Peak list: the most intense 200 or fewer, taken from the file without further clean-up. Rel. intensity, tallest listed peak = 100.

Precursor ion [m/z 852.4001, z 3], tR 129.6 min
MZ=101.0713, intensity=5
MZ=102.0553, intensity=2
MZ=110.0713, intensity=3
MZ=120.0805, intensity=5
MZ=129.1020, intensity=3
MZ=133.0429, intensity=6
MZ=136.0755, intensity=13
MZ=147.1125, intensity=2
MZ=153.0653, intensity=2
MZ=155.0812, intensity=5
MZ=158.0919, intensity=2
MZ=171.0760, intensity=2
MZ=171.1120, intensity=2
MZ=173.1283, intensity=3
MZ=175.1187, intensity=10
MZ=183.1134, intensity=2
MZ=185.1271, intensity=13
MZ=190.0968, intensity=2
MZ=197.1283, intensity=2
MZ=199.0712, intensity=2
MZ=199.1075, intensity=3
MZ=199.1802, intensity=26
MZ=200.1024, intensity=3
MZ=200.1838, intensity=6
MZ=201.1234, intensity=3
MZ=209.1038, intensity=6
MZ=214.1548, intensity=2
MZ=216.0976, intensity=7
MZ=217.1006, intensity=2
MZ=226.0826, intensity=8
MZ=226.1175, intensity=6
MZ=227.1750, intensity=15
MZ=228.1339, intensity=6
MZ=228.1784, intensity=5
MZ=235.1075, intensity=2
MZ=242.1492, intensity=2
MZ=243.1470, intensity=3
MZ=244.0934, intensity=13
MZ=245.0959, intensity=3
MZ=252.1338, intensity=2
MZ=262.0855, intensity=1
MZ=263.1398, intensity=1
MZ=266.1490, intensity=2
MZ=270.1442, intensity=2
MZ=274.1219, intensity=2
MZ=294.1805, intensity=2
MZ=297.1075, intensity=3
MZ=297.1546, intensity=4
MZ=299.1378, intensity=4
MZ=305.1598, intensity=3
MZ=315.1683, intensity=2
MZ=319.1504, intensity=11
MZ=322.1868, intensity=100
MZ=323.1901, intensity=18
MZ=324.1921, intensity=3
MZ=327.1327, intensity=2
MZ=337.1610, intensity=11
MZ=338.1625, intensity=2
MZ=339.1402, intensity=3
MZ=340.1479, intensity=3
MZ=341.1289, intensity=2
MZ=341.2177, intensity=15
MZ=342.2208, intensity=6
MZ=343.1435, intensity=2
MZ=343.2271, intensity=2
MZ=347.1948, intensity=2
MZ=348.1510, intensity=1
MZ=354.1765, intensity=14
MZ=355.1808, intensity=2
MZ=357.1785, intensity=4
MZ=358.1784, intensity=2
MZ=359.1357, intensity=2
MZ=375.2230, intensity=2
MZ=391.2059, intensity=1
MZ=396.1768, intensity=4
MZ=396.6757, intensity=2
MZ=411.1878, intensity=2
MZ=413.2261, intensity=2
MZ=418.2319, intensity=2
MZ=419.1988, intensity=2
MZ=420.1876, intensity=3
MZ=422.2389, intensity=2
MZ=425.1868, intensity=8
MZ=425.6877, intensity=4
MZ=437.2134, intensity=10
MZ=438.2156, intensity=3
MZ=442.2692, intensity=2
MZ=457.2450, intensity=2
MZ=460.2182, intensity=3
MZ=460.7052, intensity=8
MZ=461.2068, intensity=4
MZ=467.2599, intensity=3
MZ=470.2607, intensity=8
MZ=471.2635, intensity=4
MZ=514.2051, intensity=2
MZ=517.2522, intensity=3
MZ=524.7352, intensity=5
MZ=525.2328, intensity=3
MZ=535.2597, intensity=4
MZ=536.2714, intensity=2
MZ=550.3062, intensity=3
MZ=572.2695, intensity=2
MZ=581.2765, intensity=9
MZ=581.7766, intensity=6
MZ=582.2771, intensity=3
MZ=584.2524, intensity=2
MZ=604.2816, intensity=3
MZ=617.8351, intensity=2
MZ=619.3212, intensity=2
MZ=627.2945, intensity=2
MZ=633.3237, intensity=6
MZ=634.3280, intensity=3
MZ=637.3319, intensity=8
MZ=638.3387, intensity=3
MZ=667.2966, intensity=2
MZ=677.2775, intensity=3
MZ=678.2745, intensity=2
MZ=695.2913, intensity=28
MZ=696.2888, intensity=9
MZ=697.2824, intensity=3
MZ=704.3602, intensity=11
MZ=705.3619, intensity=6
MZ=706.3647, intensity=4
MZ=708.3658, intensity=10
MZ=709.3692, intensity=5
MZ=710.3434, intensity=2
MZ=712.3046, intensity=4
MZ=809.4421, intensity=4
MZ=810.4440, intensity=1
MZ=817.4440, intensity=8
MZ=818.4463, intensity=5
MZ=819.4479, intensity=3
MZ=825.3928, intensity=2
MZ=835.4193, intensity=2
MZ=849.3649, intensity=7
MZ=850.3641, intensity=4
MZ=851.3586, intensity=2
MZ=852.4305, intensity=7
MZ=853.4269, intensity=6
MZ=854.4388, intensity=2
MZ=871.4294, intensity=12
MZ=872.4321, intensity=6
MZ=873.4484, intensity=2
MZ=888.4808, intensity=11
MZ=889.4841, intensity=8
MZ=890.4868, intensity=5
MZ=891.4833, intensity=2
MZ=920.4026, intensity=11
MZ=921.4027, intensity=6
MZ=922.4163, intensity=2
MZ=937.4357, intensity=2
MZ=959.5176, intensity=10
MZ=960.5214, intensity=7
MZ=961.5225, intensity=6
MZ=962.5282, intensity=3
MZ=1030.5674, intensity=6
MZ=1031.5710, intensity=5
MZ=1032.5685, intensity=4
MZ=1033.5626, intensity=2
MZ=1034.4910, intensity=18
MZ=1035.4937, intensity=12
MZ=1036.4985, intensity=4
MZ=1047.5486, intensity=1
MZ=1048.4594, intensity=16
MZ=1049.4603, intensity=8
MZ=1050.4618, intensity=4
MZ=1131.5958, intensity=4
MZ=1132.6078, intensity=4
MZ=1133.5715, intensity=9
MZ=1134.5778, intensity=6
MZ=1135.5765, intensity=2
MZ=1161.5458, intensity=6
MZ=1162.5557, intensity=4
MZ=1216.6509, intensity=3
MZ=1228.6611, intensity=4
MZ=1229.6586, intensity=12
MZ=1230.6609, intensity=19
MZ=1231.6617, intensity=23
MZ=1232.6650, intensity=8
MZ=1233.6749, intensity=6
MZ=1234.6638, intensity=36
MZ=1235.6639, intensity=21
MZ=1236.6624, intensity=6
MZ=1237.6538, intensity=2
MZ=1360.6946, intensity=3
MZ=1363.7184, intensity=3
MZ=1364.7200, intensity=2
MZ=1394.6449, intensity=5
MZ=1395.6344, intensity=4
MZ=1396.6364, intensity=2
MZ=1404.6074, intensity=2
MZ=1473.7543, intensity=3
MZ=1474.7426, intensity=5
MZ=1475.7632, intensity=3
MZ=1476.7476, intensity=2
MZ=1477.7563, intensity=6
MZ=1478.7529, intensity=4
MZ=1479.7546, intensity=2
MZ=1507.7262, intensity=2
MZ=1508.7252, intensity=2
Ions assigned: 175.12 y1 +R, 322.19 y2 +F, 437.21 y3 +N(deam), 637.33 y5 +SL, 708.37 y6 +A, 871.43 y7 +Y, 1034.49 y8 +Y, 1394.64 y11 +C(cam)TV, 1507.73 y12 +L, 209.10 b2 +HA, 337.16 b3 +Q, 535.26 b5 +PT, 695.29 b6 +C(cam), 348.15 b6++, 849.36 b8 +PG, 425.19 b8++, 920.40 b9 +A, 460.71 b9++, 1048.46 b10 +Q, 524.74 b10++, 1161.55 b11 +L, 581.28 b11++, 158.09 y1-NH3, 305.16 y2-NH3, 420.19 y3-NH3, 619.32 y5-H2O, 319.15 b3-H2O, 517.25 b5-H2O, 677.28 b6-H2O, 339.14 b6-H2O++, 572.27 b11-H2O++, 1404.61 b13-H2O, 667.30 a6, 155.08 internal PG, 171.11 internal PT-CO, 173.13 internal TV-CO, 183.11 internal TV-H2O, 199.11 internal PT, 200.10 internal AQ, 201.12 internal TV, 214.15 internal QL-CO, 226.12 internal QP, 235.11 internal YA, 242.15 internal QL, 262.09 internal TC(cam), 263.14 internal VY, 274.12 internal LC(cam), 297.15 internal AQP, 299.14 internal YY-CO, 327.13 internal YY, 341.13 internal PTC(cam)-H2O, 354.18 internal PGAQ, 359.14 internal PTC(cam), 467.26 internal PGAQL, 584.25 internal PTC(cam)PGA, 627.29 internal PGAQLC(cam), 101.07 imm(Q), 110.07 imm(H), 120.08 imm(F), 133.04 imm(C(cam)), 136.08 imm(Y), 323.19 y2 13C, 324.19 y2 13C2, 338.16 b3 13C, 355.18 internal PGAQ 13C, 425.69 b8++ 13C, 438.22 y3 13C, 461.21 b9++ 13C, 525.23 b10++ 13C, 581.78 b11++ 13C, 582.28 b11++ 13C2, 638.34 y5 13C, 678.27 b6-H2O 13C, 696.29 b6 13C, 709.37 y6 13C, 850.36 b8 13C, 872.43 y7 13C, 921.40 b9 13C, 1035.49 y8 13C, 1036.50 y8 13C2, 1049.46 b10 13C, 1050.46 b10 13C2, 1162.56 b11 13C, 1508.73 y12 13C
ID: HAQPTC(cam)PGAQLC(cam)TVYYASLN(deam)FR, 99%
Precursor mass error: +2.0 ppm | Protein match: Fatty acid synthase (FASN, P49327) | Position in protein: 1553-1574

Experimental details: The specimen is from Homo sapiens. The sample: material: breast tumour tissue (FFPE) spiked with super-SILAC mix. Enzyme: trypsin. Fragmentation method: HCD.